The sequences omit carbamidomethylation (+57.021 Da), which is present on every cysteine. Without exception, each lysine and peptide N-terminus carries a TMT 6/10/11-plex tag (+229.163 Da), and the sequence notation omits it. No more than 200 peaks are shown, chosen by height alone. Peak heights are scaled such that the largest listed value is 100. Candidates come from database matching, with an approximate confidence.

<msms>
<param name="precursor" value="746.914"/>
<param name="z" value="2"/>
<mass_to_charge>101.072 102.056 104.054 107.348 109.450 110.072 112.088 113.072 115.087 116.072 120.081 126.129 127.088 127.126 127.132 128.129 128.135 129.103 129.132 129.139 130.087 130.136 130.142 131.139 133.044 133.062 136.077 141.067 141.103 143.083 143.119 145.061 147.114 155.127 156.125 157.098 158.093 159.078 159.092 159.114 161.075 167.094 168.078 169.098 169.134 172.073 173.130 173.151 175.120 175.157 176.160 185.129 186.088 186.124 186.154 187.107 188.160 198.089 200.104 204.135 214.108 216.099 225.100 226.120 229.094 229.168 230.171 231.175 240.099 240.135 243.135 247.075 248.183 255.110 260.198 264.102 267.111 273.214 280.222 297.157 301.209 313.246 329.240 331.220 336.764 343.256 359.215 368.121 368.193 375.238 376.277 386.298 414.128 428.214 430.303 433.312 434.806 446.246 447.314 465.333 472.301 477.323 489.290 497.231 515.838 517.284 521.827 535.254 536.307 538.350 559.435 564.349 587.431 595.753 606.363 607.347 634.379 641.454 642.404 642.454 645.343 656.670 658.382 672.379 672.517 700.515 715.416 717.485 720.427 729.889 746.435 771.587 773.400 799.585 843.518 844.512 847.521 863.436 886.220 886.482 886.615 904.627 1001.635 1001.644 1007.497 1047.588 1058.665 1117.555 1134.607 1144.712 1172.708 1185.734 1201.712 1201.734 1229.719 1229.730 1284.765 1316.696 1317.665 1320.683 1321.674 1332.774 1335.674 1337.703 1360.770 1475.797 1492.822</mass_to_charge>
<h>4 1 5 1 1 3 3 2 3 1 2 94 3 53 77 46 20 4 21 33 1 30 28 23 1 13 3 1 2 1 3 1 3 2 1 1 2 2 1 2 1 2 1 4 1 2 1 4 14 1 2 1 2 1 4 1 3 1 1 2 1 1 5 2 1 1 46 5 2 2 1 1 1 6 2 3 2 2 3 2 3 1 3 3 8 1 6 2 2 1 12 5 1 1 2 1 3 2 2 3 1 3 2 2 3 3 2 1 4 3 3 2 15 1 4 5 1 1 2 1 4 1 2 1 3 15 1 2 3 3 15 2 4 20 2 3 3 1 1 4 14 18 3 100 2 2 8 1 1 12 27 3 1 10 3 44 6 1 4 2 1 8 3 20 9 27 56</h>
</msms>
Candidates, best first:
1. ESAQQLACK, 0.90
Modifications: only the fixed ones
Calculated mass: 1491.8121 Da
Protein match: Glycosyltransferase (H16_A2901, Q0K7P4)
Species: Cupriavidus necator
Residues the ladder does not order: none
Interpreted peaks: y1 at 376.277, y2 at 536.307, y3 at 607.347, y4 at 720.427, y7 at 1047.588, y8 at 1134.607, b1 at 359.215, b2 at 446.246, b3 at 517.284, b4 at 645.343, b5 at 773.400, b6 at 886.482, b8 at 1117.555, a1 at 331.220, a3 at 489.290, parent at 1492.822, imm Q at 101.072, imm E at 102.056, imm C(cam) at 133.044, tag ion at 230.171, reporter at 126.129, reporter at 127.126, reporter at 127.132, reporter at 128.129, reporter at 128.135, reporter at 129.132, reporter at 129.139, reporter at 130.136, reporter at 130.142, reporter at 131.139, tag ion isotope at 231.175

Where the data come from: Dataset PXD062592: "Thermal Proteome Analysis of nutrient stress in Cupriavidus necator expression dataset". Species sampled: Cupriavidus necator H16. Experimental condition: strain: H16; material: cells. Digestion of the proteins employed trypsin. Recorded on Q Exactive. Fragment peaks have been charge-reduced to 1+ wherever their charge could be determined.